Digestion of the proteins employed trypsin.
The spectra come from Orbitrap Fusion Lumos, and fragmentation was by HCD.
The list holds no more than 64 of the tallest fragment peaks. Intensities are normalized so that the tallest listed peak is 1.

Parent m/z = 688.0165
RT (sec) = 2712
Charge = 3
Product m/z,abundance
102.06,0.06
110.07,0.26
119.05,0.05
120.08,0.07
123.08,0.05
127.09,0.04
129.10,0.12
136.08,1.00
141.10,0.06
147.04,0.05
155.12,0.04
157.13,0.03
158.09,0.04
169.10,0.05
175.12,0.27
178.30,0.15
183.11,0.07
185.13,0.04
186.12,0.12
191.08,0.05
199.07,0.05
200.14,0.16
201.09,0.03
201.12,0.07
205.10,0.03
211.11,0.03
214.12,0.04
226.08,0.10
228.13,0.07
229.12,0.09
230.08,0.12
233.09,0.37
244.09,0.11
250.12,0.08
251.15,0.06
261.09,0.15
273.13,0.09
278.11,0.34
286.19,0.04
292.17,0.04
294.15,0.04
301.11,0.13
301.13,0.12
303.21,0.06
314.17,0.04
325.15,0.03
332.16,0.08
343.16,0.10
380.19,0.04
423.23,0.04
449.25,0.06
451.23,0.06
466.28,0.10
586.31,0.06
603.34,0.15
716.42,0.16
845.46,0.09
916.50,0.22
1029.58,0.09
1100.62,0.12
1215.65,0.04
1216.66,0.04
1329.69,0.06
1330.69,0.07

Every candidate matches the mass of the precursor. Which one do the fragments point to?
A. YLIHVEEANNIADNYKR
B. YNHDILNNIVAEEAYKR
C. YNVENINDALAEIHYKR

Which one? C, YNVENINDALAEIHYKR. Matched b and y ions by option: 3 for A, 4 for B and 13 for C.

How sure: 0.99
Fragment ions: imm(Y) 136.08, b2 278.11, y1 175.12, imm(H) 110.07, y7 916.50, int(NI-CO) 200.14, y5 716.42, y4 603.34, b2-NH3 261.09, int(NDA) 301.11, y9 1100.62, int(ND) 230.08, int(NV-CO) 186.12, int(HY) 301.13, int(EN) 244.09, int(NVE) 343.16, y3 466.28, int(EN-H2O) 226.08, y8 1029.58, int(HY-CO) 273.13, y6 845.46, int(VE) 229.12, a2 250.12, int(VE-CO) 201.12, int(NI) 228.13, y11 13C 1330.69, y4-NH3 586.31, y11 1329.69, imm(E) 102.06, int(AEIH) 451.23, y3-NH3 449.25, y2 303.21, int(IH) 251.15, int(YK) 292.17, int(AL) 185.13, int(EIH) 380.19, int(NV) 214.12, y6²⁺ 423.23, y2-NH3 286.19, y1-NH3 158.09, y10 13C 1216.66, y10 1215.65, int(LAE) 314.17, int(AE) 201.09, int(VE-H2O) 211.11, int(AL-CO) 157.13, int(NVE-H2O) 325.15